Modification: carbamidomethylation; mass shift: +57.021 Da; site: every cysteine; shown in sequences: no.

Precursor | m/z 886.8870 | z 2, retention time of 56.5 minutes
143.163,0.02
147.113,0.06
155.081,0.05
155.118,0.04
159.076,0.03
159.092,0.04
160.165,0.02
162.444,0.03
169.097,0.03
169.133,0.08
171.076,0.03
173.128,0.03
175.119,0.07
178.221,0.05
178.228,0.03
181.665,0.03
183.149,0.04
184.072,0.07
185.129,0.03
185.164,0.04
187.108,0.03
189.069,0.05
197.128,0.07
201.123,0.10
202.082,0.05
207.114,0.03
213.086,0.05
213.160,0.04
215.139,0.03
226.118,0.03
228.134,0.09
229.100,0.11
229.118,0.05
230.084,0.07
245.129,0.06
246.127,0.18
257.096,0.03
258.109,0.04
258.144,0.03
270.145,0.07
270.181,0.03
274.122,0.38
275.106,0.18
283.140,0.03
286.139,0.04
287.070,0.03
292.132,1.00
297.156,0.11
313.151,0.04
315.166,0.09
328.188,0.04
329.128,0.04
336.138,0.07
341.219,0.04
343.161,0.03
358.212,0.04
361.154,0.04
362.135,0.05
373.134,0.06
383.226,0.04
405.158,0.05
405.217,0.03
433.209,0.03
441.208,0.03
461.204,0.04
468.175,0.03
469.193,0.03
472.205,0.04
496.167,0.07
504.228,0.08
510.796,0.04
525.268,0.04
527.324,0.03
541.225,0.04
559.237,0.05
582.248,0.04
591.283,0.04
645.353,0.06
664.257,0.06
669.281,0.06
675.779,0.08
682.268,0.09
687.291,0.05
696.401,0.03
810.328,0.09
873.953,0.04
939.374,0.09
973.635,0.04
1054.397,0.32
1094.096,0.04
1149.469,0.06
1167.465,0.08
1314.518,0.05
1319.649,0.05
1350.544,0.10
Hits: {"MGFCSVQEDINSLCL": "99%"}
PTMs: only the fixed ones | Formula: C73H117N19O26S3 | Precursor error: +0.9 ppm | Share of listed intensity explained: 43% | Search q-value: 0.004 | Protein's organism: Homo sapiens | Precursor neutral mass: 1771.759 Da | Peptide ends: one end was not made by the enzyme
Marked peaks: 292.132 y2 | 405.217 y3 | 189.069 b2 | 336.138 b3 | 496.167 b4 | 682.268 b6 | 810.328 b7 | 939.374 b8 | 1054.397 b9 | 274.122 y2-H2O | 664.257 b6-H2O | 1149.469 b10-H2O | 1350.544 b12-H2O | 468.175 a4 | 297.156 int. SVQ-H2O | 315.166 int. SVQ | 343.161 int. DIN | 361.154 int. SLC | 373.134 int. QED | 472.205 int. VQED

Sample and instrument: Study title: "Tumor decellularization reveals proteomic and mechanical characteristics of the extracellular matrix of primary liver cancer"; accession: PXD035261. The sample originates from Homo sapiens. The enzyme used for digestion was trypsin. MS instrument: Orbitrap Fusion Lumos | fragmentation: HCD.